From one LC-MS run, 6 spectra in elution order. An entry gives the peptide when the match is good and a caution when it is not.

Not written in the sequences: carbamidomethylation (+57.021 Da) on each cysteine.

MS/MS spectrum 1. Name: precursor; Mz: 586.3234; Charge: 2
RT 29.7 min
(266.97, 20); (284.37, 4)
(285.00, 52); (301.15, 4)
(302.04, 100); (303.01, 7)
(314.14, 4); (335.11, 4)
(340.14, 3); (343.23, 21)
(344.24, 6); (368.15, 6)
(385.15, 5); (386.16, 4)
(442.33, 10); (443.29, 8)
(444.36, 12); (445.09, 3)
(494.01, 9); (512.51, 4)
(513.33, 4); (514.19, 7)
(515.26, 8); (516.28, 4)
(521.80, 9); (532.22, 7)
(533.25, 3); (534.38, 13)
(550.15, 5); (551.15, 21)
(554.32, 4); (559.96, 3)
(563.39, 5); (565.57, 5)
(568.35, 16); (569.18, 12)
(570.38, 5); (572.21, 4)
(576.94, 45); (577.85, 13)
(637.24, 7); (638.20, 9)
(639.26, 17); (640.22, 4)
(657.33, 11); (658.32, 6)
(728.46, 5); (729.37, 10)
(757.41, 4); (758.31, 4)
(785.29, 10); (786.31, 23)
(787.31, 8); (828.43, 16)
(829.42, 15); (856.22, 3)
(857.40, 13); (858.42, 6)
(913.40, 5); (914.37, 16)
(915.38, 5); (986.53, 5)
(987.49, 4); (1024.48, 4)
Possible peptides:
- IAEEASQVPVK with an M+1 precursor, 99%
Backbone bonds with an ion: 7 of 10
Neutral mass: 1170.632 Da (M+1 peak)
Fragment assignments:
(266.97, 20) ?; (284.37, 4) ?
(285.00, 52) ?; (301.15, 4) ?
(302.04, 100) ?; (303.01, 7) ?
(314.14, 4) b3; (335.11, 4) ?
(340.14, 3) ?; (343.23, 21) y3
(344.24, 6) ?; (368.15, 6) ?
(385.15, 5) ?; (386.16, 4) ?
(442.33, 10) y4; (443.29, 8) ?
(444.36, 12) ?; (445.09, 3) ?
(494.01, 9) y9(2+); (512.51, 4) ?
(513.33, 4) ?; (514.19, 7) b5
(515.26, 8) ?; (516.28, 4) ?
(521.80, 9) ?; (532.22, 7) ?
(533.25, 3) ?; (534.38, 13) ?
(550.15, 5) ?; (551.15, 21) ?
(554.32, 4) ?; (559.96, 3) ?
(563.39, 5) ?; (565.57, 5) ?
(568.35, 16) ?; (569.18, 12) ?
(570.38, 5) ?; (572.21, 4) ?
(576.94, 45) parent-18(2+); (577.85, 13) ?
(637.24, 7) ?; (638.20, 9) ?
(639.26, 17) ?; (640.22, 4) ?
(657.33, 11) y6; (658.32, 6) y6 isotope
(728.46, 5) y7; (729.37, 10) b7
(757.41, 4) ?; (758.31, 4) ?
(785.29, 10) ?; (786.31, 23) ?
(787.31, 8) ?; (828.43, 16) b8
(829.42, 15) ?; (856.22, 3) ?
(857.40, 13) y8; (858.42, 6) y8 isotope
(913.40, 5) ?; (914.37, 16) ?
(915.38, 5) ?; (986.53, 5) y9
(987.49, 4) y9 isotope; (1024.48, 4) b10

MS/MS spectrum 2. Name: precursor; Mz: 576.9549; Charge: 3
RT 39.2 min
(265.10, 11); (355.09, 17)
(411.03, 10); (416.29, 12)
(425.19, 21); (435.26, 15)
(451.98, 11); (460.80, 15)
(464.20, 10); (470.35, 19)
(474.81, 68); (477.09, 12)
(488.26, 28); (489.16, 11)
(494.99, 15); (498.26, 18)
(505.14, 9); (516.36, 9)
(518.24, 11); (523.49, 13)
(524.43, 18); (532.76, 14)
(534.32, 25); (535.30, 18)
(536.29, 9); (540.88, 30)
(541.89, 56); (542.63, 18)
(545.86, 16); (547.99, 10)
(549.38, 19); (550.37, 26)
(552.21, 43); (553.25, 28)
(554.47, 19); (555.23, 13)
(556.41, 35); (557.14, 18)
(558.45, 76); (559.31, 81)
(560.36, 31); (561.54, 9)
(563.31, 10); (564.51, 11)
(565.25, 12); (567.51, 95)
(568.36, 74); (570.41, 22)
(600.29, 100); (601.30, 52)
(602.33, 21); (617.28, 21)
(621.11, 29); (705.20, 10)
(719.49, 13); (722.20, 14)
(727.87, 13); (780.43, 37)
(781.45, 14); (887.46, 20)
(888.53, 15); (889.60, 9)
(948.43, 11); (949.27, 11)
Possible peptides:
- FHPHGDSAVYETLVR with an M+1 precursor, 80%
- another sequence or form, 20%
Neutral mass: 1727.843 Da (M+1 peak)
Fragment assignments:
(265.10, 11) ?; (355.09, 17) ?
(411.03, 10) ?; (416.29, 12) ?
(425.19, 21) b8(2+); (435.26, 15) ?
(451.98, 11) ?; (460.80, 15) ?
(464.20, 10) ?; (470.35, 19) ?
(474.81, 68) b9(2+); (477.09, 12) ?
(488.26, 28) y4; (489.16, 11) y4 isotope
(494.99, 15) ?; (498.26, 18) ?
(505.14, 9) ?; (516.36, 9) ?
(518.24, 11) ?; (523.49, 13) ?
(524.43, 18) ?; (532.76, 14) ?
(534.32, 25) ?; (535.30, 18) ?
(536.29, 9) ?; (540.88, 30) ?
(541.89, 56) ?; (542.63, 18) ?
(545.86, 16) ?; (547.99, 10) ?
(549.38, 19) ?; (550.37, 26) ?
(552.21, 43) ?; (553.25, 28) ?
(554.47, 19) ?; (555.23, 13) ?
(556.41, 35) b10(2+); (557.14, 18) ?
(558.45, 76) ?; (559.31, 81) ?
(560.36, 31) ?; (561.54, 9) ?
(563.31, 10) ?; (564.51, 11) ?
(565.25, 12) ?; (567.51, 95) ?
(568.36, 74) ?; (570.41, 22) ?
(600.29, 100) ?; (601.30, 52) ?
(602.33, 21) ?; (617.28, 21) y5
(621.11, 29) ?; (705.20, 10) ?
(719.49, 13) ?; (722.20, 14) ?
(727.87, 13) b13(2+); (780.43, 37) y6
(781.45, 14) y6 isotope; (887.46, 20) ?
(888.53, 15) ?; (889.60, 9) ?
(948.43, 11) b9; (949.27, 11) ?

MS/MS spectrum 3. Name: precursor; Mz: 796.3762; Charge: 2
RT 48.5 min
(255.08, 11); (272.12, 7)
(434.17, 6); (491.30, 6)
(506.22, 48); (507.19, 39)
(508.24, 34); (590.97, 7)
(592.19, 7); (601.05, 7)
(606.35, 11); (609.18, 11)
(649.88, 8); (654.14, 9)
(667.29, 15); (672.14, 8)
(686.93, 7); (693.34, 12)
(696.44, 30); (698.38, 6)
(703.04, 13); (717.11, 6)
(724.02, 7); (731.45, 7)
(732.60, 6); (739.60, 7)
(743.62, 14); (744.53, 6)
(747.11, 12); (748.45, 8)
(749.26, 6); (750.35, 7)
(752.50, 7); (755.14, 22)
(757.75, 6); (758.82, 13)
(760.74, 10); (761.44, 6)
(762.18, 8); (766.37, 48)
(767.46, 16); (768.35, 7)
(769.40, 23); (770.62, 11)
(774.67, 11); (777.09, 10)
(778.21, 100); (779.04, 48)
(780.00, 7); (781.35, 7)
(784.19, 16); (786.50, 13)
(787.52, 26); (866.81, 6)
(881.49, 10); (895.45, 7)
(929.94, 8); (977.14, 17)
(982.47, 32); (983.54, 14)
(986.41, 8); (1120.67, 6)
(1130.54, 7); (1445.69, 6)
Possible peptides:
- FAENFSTTSSCVIK with an M+1 precursor, 50%
- another sequence or form, 50%
Neutral mass: 1590.738 Da (M+1 peak)
Fragment assignments:
(255.08, 11) ?; (272.12, 7) ?
(434.17, 6) a4; (491.30, 6) ?
(506.22, 48) ?; (507.19, 39) ?
(508.24, 34) ?; (590.97, 7) ?
(592.19, 7) ?; (601.05, 7) ?
(606.35, 11) y5; (609.18, 11) b5
(649.88, 8) ?; (654.14, 9) ?
(667.29, 15) ?; (672.14, 8) ?
(686.93, 7) y12(2+); (693.34, 12) y6
(696.44, 30) b6; (698.38, 6) ?
(703.04, 13) ?; (717.11, 6) ?
(724.02, 7) ?; (731.45, 7) ?
(732.60, 6) ?; (739.60, 7) ?
(743.62, 14) ?; (744.53, 6) ?
(747.11, 12) ?; (748.45, 8) ?
(749.26, 6) ?; (750.35, 7) ?
(752.50, 7) ?; (755.14, 22) ?
(757.75, 6) ?; (758.82, 13) ?
(760.74, 10) ?; (761.44, 6) ?
(762.18, 8) ?; (766.37, 48) ?
(767.46, 16) ?; (768.35, 7) ?
(769.40, 23) a7; (770.62, 11) ?
(774.67, 11) ?; (777.09, 10) ?
(778.21, 100) ?; (779.04, 48) ?
(780.00, 7) ?; (781.35, 7) ?
(784.19, 16) ?; (786.50, 13) ?
(787.52, 26) ?; (866.81, 6) ?
(881.49, 10) b8-17; (895.45, 7) y8
(929.94, 8) ?; (977.14, 17) ?
(982.47, 32) y9; (983.54, 14) y9 isotope
(986.41, 8) ?; (1120.67, 6) ?
(1130.54, 7) ?; (1445.69, 6) ?

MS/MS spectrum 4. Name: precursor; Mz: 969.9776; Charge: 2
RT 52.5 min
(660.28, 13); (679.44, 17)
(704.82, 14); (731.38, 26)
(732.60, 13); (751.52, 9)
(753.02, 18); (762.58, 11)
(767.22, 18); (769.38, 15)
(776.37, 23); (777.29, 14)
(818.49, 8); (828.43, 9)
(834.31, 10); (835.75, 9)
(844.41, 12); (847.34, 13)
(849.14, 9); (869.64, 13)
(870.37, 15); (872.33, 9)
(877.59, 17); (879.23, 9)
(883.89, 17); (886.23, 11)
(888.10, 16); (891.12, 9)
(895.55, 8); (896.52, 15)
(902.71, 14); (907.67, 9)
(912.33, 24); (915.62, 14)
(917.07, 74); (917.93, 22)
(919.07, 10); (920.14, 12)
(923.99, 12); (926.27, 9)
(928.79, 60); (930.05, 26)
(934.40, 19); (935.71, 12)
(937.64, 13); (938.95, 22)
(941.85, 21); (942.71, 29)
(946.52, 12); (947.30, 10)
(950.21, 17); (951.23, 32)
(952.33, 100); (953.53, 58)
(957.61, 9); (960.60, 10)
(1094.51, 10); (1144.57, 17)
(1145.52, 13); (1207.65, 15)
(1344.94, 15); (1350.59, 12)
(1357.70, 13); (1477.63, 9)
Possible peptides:
- AETEYTVTQAIAAQEANK with an M+1 precursor, 90%
Backbone bonds with an ion: 9 of 17
Neutral mass: 1937.941 Da (M+1 peak)
Fragment assignments:
(660.28, 13) y6; (679.44, 17) ?
(704.82, 14) ?; (731.38, 26) y7
(732.60, 13) ?; (751.52, 9) ?
(753.02, 18) ?; (762.58, 11) ?
(767.22, 18) ?; (769.38, 15) ?
(776.37, 23) b7-18; (777.29, 14) b7-18 isotope
(818.49, 8) ?; (828.43, 9) ?
(834.31, 10) ?; (835.75, 9) ?
(844.41, 12) y8; (847.34, 13) ?
(849.14, 9) ?; (869.64, 13) y16(2+)
(870.37, 15) ?; (872.33, 9) ?
(877.59, 17) ?; (879.23, 9) ?
(883.89, 17) ?; (886.23, 11) ?
(888.10, 16) ?; (891.12, 9) ?
(895.55, 8) b8; (896.52, 15) ?
(902.71, 14) ?; (907.67, 9) ?
(912.33, 24) ?; (915.62, 14) y9
(917.07, 74) ?; (917.93, 22) ?
(919.07, 10) ?; (920.14, 12) ?
(923.99, 12) ?; (926.27, 9) ?
(928.79, 60) ?; (930.05, 26) ?
(934.40, 19) ?; (935.71, 12) ?
(937.64, 13) ?; (938.95, 22) ?
(941.85, 21) ?; (942.71, 29) ?
(946.52, 12) ?; (947.30, 10) ?
(950.21, 17) ?; (951.23, 32) ?
(952.33, 100) ?; (953.53, 58) ?
(957.61, 9) ?; (960.60, 10) parent-18(2+)
(1094.51, 10) b10; (1144.57, 17) y11
(1145.52, 13) y11 isotope; (1207.65, 15) b11
(1344.94, 15) y13; (1350.59, 12) ?
(1357.70, 13) ?; (1477.63, 9) b14

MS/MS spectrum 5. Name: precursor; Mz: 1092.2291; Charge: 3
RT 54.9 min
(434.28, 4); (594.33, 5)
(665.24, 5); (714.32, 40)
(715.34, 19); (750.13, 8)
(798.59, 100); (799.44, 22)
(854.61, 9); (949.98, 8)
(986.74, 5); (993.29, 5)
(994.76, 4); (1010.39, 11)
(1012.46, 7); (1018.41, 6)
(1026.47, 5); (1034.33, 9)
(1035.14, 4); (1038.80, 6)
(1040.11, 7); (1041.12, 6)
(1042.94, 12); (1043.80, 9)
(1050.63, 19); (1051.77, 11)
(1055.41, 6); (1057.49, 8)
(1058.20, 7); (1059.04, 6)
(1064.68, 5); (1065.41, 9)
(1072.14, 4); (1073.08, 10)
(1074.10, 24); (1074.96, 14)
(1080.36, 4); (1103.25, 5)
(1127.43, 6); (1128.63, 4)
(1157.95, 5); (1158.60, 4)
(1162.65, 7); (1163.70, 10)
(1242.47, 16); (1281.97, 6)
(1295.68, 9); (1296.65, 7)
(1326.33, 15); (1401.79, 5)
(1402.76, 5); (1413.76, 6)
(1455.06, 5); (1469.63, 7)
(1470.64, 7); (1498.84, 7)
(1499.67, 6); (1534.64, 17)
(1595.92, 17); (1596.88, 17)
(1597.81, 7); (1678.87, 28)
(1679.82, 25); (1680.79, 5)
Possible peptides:
- FPGFSSPAPAPAPAPASGAPPPAAPAAEEAPPKPR with an M+1 precursor, 90%
Backbone bonds with an ion: 11 of 34
Neutral mass: 3273.665 Da (M+1 peak)
Fragment assignments:
(434.28, 4) ?; (594.33, 5) y5
(665.24, 5) ?; (714.32, 40) ?
(715.34, 19) ?; (750.13, 8) y15(2+)
(798.59, 100) y16(2+); (799.44, 22) ?
(854.61, 9) ?; (949.98, 8) ?
(986.74, 5) ?; (993.29, 5) ?
(994.76, 4) y9; (1010.39, 11) ?
(1012.46, 7) ?; (1018.41, 6) ?
(1026.47, 5) ?; (1034.33, 9) ?
(1035.14, 4) ?; (1038.80, 6) ?
(1040.11, 7) ?; (1041.12, 6) ?
(1042.94, 12) y34(3+); (1043.80, 9) ?
(1050.63, 19) ?; (1051.77, 11) ?
(1055.41, 6) ?; (1057.49, 8) ?
(1058.20, 7) ?; (1059.04, 6) ?
(1064.68, 5) ?; (1065.41, 9) y10 or y23-18(2+)
(1072.14, 4) ?; (1073.08, 10) ?
(1074.10, 24) y23(2+); (1074.96, 14) ?
(1080.36, 4) ?; (1103.25, 5) ?
(1127.43, 6) b12; (1128.63, 4) ?
(1157.95, 5) ?; (1158.60, 4) ?
(1162.65, 7) y11; (1163.70, 10) ?
(1242.47, 16) y27(2+); (1281.97, 6) ?
(1295.68, 9) b14; (1296.65, 7) b14 isotope
(1326.33, 15) y29(2+); (1401.79, 5) y14
(1402.76, 5) ?; (1413.76, 6) ?
(1455.06, 5) ?; (1469.63, 7) ?
(1470.64, 7) ?; (1498.84, 7) y15
(1499.67, 6) y15 isotope; (1534.64, 17) ?
(1595.92, 17) y16; (1596.88, 17) y16 isotope
(1597.81, 7) ?; (1678.87, 28) b19
(1679.82, 25) b19 isotope; (1680.79, 5) ?

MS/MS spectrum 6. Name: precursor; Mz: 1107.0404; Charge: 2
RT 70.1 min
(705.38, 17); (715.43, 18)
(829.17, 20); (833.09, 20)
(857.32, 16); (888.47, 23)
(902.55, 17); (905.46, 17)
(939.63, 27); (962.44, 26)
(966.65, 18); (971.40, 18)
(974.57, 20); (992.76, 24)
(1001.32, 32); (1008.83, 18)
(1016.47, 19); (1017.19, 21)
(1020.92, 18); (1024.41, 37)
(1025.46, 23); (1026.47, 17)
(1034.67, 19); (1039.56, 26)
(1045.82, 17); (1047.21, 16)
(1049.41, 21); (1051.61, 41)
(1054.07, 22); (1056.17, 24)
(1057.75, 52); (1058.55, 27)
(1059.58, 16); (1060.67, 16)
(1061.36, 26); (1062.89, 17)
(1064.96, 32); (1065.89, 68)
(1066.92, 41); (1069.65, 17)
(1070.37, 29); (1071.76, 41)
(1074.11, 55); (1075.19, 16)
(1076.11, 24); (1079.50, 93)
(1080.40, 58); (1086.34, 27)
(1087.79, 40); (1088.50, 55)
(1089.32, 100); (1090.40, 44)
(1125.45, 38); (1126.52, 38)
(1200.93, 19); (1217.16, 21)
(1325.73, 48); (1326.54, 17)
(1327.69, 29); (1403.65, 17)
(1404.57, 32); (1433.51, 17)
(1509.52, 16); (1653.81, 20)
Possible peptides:
- SETLQSLQSIYEQESGGLSR with an M+1 precursor, 90%
Backbone bonds with an ion: 6 of 19
Neutral mass: 2212.066 Da (M+1 peak)
Fragment assignments:
(705.38, 17) y7; (715.43, 18) ?
(829.17, 20) ?; (833.09, 20) ?
(857.32, 16) ?; (888.47, 23) ?
(902.55, 17) ?; (905.46, 17) ?
(939.63, 27) ?; (962.44, 26) y9
(966.65, 18) ?; (971.40, 18) ?
(974.57, 20) b9; (992.76, 24) ?
(1001.32, 32) ?; (1008.83, 18) ?
(1016.47, 19) ?; (1017.19, 21) ?
(1020.92, 18) ?; (1024.41, 37) ?
(1025.46, 23) ?; (1026.47, 17) ?
(1034.67, 19) ?; (1039.56, 26) ?
(1045.82, 17) ?; (1047.21, 16) ?
(1049.41, 21) ?; (1051.61, 41) ?
(1054.07, 22) ?; (1056.17, 24) ?
(1057.75, 52) ?; (1058.55, 27) ?
(1059.58, 16) ?; (1060.67, 16) ?
(1061.36, 26) ?; (1062.89, 17) ?
(1064.96, 32) ?; (1065.89, 68) ?
(1066.92, 41) ?; (1069.65, 17) b10-18
(1070.37, 29) ?; (1071.76, 41) ?
(1074.11, 55) ?; (1075.19, 16) ?
(1076.11, 24) ?; (1079.50, 93) ?
(1080.40, 58) ?; (1086.34, 27) ?
(1087.79, 40) b10; (1088.50, 55) ?
(1089.32, 100) ?; (1090.40, 44) ?
(1125.45, 38) y10; (1126.52, 38) ?
(1200.93, 19) ?; (1217.16, 21) ?
(1325.73, 48) y12; (1326.54, 17) y12 isotope
(1327.69, 29) ?; (1403.65, 17) ?
(1404.57, 32) ?; (1433.51, 17) ?
(1509.52, 16) ?; (1653.81, 20) y15

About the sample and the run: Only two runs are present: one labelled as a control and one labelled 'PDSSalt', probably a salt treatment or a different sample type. Digestion of the proteins employed trypsin. Which fragmentation method? CID. Expect fragment mass errors of up to 0.5 m/z.